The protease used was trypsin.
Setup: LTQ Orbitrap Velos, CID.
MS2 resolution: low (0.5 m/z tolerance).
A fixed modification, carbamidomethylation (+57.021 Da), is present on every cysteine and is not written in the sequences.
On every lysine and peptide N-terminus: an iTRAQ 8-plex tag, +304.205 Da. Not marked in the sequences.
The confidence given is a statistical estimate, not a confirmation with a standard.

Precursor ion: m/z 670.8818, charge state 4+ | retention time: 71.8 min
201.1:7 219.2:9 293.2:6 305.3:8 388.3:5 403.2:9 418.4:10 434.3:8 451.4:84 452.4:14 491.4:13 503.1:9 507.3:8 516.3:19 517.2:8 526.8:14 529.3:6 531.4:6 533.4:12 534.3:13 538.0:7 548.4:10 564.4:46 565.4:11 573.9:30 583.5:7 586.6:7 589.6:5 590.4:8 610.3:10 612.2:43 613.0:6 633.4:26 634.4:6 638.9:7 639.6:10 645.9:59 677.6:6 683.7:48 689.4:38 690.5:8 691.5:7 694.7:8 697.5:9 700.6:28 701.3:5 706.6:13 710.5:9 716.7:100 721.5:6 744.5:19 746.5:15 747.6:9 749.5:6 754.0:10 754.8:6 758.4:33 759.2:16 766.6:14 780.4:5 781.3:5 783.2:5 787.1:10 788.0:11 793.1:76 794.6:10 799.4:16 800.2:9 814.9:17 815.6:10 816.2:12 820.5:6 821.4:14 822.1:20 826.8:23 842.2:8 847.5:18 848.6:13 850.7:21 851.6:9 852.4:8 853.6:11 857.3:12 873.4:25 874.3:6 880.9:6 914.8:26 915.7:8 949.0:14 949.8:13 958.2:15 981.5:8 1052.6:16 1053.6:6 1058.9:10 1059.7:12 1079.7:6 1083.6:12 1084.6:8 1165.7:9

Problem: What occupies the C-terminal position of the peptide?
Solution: K (lysine).

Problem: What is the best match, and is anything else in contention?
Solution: EVGVYEALKDDSW(ox)LK, probability 90%

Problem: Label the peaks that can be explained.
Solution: y(1) = 451.4, y(1) M+1 = 452.4, b(7)²⁺ = 526.8, b(2) = 533.4, y(2) = 564.4, y(2) M+1 = 565.4, b(8)²⁺ = 583.5, b(3) = 590.4, b(4) = 689.4, b(4) M+1 = 690.5, y(13)³⁺ = 716.7, y(7)²⁺ = 758.4, y(3) = 766.6, b(9)²⁺ = 799.4, y(8)²⁺ = 814.9, y(9)²⁺ = 850.7, y(4) = 853.6, b(10)²⁺ = 857.3, b(11)²⁺ = 914.8, b(12)²⁺ = 958.2, b(6) = 981.5, b(7) = 1052.6, b(7) M+1 = 1053.6, y(6) = 1083.6, y(6) M+1 = 1084.6, b(8) = 1165.7

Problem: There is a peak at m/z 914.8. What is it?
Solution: That peak, m/z 914.8, is b(11)²⁺: the first 11 residues (EVGVYEALKDD), charge 2+.

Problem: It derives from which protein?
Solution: Malate dehydrogenase, cytoplasmic (Mdh1, O88989, Rattus norvegicus), residues 206 to 220.